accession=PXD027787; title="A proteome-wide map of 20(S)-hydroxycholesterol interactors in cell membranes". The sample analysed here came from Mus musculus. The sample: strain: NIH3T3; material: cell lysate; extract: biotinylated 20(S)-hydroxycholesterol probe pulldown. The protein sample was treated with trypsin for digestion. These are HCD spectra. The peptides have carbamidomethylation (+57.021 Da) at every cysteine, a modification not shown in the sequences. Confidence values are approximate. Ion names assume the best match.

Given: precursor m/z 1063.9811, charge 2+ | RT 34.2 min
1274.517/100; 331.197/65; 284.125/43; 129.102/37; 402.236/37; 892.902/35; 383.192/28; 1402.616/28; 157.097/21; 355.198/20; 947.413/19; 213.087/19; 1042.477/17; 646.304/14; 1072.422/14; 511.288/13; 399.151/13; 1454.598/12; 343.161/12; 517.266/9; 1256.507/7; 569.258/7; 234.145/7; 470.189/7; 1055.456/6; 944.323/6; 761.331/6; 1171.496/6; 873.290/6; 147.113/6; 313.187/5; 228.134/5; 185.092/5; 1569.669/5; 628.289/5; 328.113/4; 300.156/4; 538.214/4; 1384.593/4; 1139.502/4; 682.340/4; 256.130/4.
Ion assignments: y1 +K = 147.113, y2 +S = 234.145, y3 +P = 331.197, y4 +A = 402.236, y5 +D = 517.266, y6 +E = 646.304, y7 +D = 761.331, y8 +W = 947.413, y11 +PDD = 1274.517, y12 +K = 1402.616, y16^2 = 892.902, b1 +[+43.0058]-I = 157.097, b2 +A = 228.134, b3 +D = 343.161, y3-H2O = 313.187, y6-H2O = 628.289, y11-H2O = 1256.507, y12-H2O = 1384.593, a1 = 129.102, internal-PS = 185.092, internal-DP = 213.087, internal-APS = 256.130, internal-ADP = 284.125, internal-DPD = 328.113, internal-PDAV = 383.192, internal-ADPD = 399.151, internal-PDAVK = 511.288
Top candidate: [+43.0058]-IADPDAVKPDDWDEDAPSK
P(correct): 85%
Also possible: something unlisted [15%]
Modifications: carbamylation on the N-terminus; Elemental formula: C91H135N23O36; Intensity explained: 82%; Protein match: Calnexin (Canx, P35564); Location: 294-312; Precursor neutral mass: 2125.948 Da